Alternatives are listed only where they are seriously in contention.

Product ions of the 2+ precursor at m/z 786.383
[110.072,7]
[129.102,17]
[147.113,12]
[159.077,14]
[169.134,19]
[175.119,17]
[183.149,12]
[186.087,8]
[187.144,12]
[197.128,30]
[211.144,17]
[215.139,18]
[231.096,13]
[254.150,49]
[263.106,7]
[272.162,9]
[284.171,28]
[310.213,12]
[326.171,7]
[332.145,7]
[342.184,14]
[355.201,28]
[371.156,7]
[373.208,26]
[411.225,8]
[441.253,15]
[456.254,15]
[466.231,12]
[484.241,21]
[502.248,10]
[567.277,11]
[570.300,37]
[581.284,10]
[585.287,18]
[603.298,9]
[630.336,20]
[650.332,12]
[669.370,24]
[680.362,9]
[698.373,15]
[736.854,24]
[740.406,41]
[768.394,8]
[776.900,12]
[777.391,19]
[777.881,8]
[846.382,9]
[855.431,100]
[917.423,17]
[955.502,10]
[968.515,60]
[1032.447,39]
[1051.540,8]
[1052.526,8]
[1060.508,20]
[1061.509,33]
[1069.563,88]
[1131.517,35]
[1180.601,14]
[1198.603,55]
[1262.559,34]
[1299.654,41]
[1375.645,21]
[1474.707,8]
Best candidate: VPLMVDANQQWDR [secure, 99%]
Modifications: none | Molecular formula: C68H106N20O21S | Calculated monoisotopic mass: 1570.7562 Da | Share of listed intensity explained: 21% | Bond coverage: 8 of 12 | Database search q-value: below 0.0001 | Order not shown by the fragments: N8-D12
Fragment matches: 169.13 -> a2 | 175.12 -> y1 | 197.13 -> b2 | 310.21 -> b3 | 342.18 -> internal PLM | 441.25 -> b4 | 736.85 -> y12²⁺ | 846.38 -> y6 | 917.42 -> y7 | 1032.45 -> y8 | 1131.52 -> y9 | 1262.56 -> y10 | 1375.65 -> y11

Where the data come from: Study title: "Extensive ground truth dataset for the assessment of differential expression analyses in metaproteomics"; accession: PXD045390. Digest: trypsin. Spectra were acquired by HCD fragmentation; the instrument was Orbitrap Exploris 480.